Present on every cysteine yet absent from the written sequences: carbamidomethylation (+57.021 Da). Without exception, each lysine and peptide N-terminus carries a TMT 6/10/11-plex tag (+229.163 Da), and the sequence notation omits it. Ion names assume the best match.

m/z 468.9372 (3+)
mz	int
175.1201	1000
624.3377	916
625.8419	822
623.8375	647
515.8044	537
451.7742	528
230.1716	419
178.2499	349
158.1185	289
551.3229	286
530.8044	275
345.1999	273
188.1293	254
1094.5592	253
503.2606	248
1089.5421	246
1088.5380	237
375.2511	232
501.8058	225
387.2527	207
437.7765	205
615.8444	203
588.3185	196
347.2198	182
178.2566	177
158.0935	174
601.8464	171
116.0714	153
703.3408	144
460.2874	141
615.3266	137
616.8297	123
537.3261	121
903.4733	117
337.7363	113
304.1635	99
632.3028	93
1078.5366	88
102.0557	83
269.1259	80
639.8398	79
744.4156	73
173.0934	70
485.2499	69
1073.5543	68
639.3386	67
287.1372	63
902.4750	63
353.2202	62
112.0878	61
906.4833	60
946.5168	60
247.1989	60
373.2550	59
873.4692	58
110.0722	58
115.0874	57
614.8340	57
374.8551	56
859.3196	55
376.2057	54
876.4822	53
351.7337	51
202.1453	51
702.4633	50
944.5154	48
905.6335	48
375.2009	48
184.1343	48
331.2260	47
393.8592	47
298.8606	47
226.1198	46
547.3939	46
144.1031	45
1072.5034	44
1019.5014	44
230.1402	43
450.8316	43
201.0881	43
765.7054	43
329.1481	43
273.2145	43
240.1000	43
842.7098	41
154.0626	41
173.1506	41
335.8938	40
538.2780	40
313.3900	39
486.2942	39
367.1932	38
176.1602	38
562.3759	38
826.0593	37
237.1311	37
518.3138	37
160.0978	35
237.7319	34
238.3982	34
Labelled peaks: 175.1201 is y1 +R, 304.1635 is y2 +E, 375.2009 is y3 +A, 503.2606 is y4 +Q, 632.3028 is y5 +E, 703.3408 is y6 +A, 530.8044 is y7²⁺ +K, 345.1999 is b1 +D, 702.4633 is b2 +K, 351.7337 is b2²⁺, 387.2527 is b3²⁺ +A, 451.7742 is b4²⁺ +E, 515.8044 is b5²⁺ +Q, 551.3229 is b6²⁺ +A, 615.8444 is b7²⁺ +E, 158.0935 is y1-NH3, 287.1372 is y2-NH3, 485.2499 is y4-H2O, 329.1481 is AEQ internal, 102.0557 is immonium E, 112.0878 is immonium R-NH3, 230.1716 is cleaved tag
Putative peptide: DKAEQAER, 99%
Modified residues: only the fixed ones
Chemical formula: C53[13C]8H103N15[15N]2O20
Theoretical neutral mass: 1403.7774 Da
Precursor error: +8.8 ppm
Explained intensity: 35%
Backbone bonds with an ion: 7 of 7
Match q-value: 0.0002
Protein match: Phosphonate ABC transporter, periplasmic phosphonate-binding protein (Dhaf_1232, B8G174)
Location: 130-137
Species: Desulfitobacterium hafniense

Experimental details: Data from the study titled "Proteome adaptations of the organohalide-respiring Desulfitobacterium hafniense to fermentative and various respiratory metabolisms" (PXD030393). The sample originates from Desulfitobacterium hafniense DCB-2. Sample details: strain: DCB-2; material: cells; extract: OFF-Gel peptide fraction; fraction: 02. The peptides come from proteins digested with trypsin. The mass spectrometer used was Orbitrap Fusion Lumos, with HCD as the fragmentation method.